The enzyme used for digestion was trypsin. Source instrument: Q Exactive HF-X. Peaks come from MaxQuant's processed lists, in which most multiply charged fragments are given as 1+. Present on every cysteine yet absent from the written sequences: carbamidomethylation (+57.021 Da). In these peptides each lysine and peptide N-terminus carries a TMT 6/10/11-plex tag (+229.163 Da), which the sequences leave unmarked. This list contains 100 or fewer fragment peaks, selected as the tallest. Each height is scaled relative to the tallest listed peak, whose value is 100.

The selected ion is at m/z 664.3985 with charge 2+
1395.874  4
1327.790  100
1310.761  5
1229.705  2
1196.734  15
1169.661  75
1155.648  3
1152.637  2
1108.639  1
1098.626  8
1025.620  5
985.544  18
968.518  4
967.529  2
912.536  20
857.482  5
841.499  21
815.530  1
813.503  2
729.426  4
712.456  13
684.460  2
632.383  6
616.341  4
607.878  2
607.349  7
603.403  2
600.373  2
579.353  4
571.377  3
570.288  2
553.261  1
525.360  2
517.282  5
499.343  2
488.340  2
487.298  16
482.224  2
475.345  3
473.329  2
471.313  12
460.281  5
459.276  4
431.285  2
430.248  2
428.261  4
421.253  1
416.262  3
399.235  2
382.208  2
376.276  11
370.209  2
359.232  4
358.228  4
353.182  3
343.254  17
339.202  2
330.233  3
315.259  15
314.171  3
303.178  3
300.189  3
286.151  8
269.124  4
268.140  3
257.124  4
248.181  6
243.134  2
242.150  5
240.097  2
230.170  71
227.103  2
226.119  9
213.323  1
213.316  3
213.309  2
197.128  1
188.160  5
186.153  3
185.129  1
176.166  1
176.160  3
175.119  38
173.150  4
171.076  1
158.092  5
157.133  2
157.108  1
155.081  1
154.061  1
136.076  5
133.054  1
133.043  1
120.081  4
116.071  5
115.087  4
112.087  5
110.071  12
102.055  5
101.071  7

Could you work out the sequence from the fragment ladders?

Precursor m/z = 664.3985, charge = 2+, neutral mass = 1326.782 Da.

y series | from C-terminus | start H2O + H+ (19.018):
y1 175.119: +156.101 = R
y2 303.178: +128.059 = Q
y3 416.262: +113.084 = L/I
y4 487.298: +71.036 = A
y5 616.341: +129.043 = E
y6 729.426: +113.085 = L/I
y7 857.482: +128.056 = Q
y8 985.544: +128.062 = Q
Difference between MH+ and the last y ion: 342.25 = L/I with the terminal +229.16

From the N-terminus, the b series, with one proton (1.007) as its origin:
b1 343.254: +342.247 = L/I with the terminal +229.16
b2 471.313: +128.059 = Q
b4 712.456: +241.143 = a mass that would fit L/I + Q
b5 841.499: +129.043 = E
b6 912.536: +71.037 = A
b7 1025.620: +113.084 = L/I
MH+ minus water minus the last b ion: 284.16 = a mass that would fit Q + R

We match the spectrum to IQQLEALQR, calculated mass 1326.782 Da. These steps cannot tell L from I.

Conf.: 0.99
Fragment ions: {"101.071": "immonium Q", "102.055": "immonium E", "112.087": "immonium R-NH3", "157.108": "y(1)-H2O", "158.092": "y(1)-NH3", "175.119": "y(1)", "230.170": "intact tag", "286.151": "y(2)-NH3", "303.178": "y(2)", "314.171": "LEA internal", "315.259": "a(1)", "343.254": "b(1)", "370.209": "QQL internal", "399.235": "y(3)-NH3", "416.262": "y(3)", "471.313": "b(2)", "487.298": "y(4)", "571.377": "a(3)", "616.341": "y(5)", "684.460": "a(4)", "712.456": "b(4)", "729.426": "y(6)", "813.503": "a(5)", "841.499": "b(5)", "857.482": "y(7)", "912.536": "b(6)", "967.529": "y(8)-H2O", "968.518": "y(8)-NH3", "985.544": "y(8)", "1025.620": "b(7)", "1327.790": "parent"}